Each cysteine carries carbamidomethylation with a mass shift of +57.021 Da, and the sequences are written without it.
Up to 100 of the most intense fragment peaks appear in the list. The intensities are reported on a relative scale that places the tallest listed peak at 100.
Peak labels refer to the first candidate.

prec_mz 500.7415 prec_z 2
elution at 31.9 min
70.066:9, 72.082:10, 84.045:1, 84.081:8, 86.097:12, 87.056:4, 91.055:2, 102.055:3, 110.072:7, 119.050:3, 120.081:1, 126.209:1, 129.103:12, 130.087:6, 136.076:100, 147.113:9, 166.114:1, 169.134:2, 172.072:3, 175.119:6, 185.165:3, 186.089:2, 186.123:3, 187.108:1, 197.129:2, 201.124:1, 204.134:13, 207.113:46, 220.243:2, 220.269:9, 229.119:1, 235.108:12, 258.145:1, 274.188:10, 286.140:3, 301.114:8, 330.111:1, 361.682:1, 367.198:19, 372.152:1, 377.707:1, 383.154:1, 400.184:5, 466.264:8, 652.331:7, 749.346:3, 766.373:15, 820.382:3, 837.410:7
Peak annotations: 147.113 y1; 204.134 y2; 367.198 y3; 466.264 y4; 652.331 y6; 766.373 y7; 837.410 y8; 235.108 b2; 129.103 y1-H2O; 130.087 y1-NH3; 186.123 y2-H2O; 187.108 y2-NH3; 749.346 y7-NH3; 820.382 y8-NH3; 207.113 a2; 172.072 NG internal; 186.089 AN internal; 201.124 EV-CO internal; 229.119 EV internal; 286.140 GEV internal; 301.114 NGE internal; 372.152 ANGE internal; 400.184 NGEV internal; 72.082 V immonium; 84.045 E-H2O immonium; 84.081 K-NH3 immonium; 87.056 N immonium; 102.055 E immonium; 136.076 Y immonium
Ranked matches: {"YANGEVYGK": 0.99}
Calculated mass: 999.4662 Da
Explained intensity: 80%
Bonds covered: 7 of 8
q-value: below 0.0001
Species: Drosophila melanogaster
Precursor neutral mass: 999.468 Da
Residues the ladder does not order: G4-E5

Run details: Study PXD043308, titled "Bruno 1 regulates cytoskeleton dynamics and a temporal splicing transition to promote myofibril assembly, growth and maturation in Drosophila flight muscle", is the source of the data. organism=Drosophila melanogaster. Conditions of this sample: material: flight muscle. Cleavage enzyme: trypsin. The fragmentation method was HCD, and the measurements were made on Q Exactive HF.